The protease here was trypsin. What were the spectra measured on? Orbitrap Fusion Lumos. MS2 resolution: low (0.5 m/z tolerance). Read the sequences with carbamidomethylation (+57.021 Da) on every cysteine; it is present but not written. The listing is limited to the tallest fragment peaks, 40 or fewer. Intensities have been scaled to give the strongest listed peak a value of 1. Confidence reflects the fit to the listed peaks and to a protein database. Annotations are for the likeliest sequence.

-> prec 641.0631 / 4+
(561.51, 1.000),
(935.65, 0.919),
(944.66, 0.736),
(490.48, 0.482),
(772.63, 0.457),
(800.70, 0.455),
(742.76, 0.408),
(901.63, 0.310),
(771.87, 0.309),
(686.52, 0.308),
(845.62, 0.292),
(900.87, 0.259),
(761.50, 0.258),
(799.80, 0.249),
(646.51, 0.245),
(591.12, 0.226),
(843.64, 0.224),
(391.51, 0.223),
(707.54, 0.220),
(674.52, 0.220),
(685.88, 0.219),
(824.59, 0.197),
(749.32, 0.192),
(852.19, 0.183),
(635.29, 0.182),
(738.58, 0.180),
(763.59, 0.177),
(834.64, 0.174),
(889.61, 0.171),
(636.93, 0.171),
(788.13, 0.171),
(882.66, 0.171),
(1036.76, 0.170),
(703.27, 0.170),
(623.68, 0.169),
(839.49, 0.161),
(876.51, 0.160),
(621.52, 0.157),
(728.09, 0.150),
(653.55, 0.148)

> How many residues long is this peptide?
The peptide is 23 residues long.

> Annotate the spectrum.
{"y3": 391.51, "y4": 490.48, "y5": 561.51, "y6": 674.52, "y7": 761.50, "y8": 876.51, "b8": 882.66, "b11++": 621.52, "b13++": 742.76, "b15++": 843.64, "b17++": 944.66, "b19++": 1036.76, "b15-H2O++": 834.64, "b17-H2O++": 935.65, "p-H2O++++": 636.93}

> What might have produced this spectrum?
1) GKPSEQRVEETELDSDSLAVESR (99%)

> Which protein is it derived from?
Scaffold attachment factor B2-like isoform X1 (LOC110079238, A0ABM5EM94), residues 326 to 348.

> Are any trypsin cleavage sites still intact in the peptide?
Uncut after R7; total 1.